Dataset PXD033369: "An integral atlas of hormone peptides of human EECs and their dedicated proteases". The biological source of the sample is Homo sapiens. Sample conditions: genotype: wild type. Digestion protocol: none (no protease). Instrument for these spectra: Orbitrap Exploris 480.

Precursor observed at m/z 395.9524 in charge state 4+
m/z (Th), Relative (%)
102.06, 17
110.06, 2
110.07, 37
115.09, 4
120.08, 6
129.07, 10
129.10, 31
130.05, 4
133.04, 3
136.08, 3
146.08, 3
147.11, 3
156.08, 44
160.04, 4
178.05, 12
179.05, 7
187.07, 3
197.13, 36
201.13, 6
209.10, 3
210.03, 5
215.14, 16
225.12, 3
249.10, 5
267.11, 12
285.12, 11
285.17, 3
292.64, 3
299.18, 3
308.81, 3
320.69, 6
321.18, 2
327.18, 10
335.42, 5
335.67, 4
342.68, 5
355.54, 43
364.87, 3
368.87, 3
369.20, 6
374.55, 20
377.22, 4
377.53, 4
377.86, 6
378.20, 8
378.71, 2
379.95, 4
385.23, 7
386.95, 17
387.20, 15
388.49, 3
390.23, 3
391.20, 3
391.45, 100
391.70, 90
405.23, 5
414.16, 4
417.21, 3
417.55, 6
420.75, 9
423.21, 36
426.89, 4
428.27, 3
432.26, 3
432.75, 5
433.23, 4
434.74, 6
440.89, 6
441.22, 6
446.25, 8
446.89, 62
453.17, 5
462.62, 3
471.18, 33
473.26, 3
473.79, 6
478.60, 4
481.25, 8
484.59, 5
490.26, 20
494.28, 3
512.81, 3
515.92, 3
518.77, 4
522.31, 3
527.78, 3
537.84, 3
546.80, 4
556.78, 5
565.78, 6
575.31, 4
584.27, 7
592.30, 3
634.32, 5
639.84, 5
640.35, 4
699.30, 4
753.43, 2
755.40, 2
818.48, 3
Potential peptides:
1. EIAHRFKDLGEEH - 99%
Molecular formula: C69H105N21O22
Matched intensity: 58%
Ion assignments: precursor-H2O++++ (391.45); precursor-NH3++++ (391.70); y11+++ (446.89); y1 (156.08); immonium H (110.07); y10+++ (423.21); y4 (471.18); b8-H2O++ (490.26); a1 (102.06); a2 (215.14); y2-H2O (267.11); y2 (285.12); y5 (584.27); y9+++ iso1 (377.86); immonium F (120.08); y9++ (565.78); b7-H2O++ (432.75); y9-H2O++ (556.78); y11++++ (335.42); y10++ (634.32); y12+++ (484.59); y4-H2O (453.17); b11-H2O++ (639.84); y9+++ (377.53); y3 (414.16); b10-H2O++ (575.31); b9-H2O++ (546.80); b7-NH3++ (433.23); y6 (699.30); y11++++ iso1 (335.67); int. AH (209.10); int. FKD (391.20); int. GE (187.07); b2-H2O (225.12); y5++ (292.64)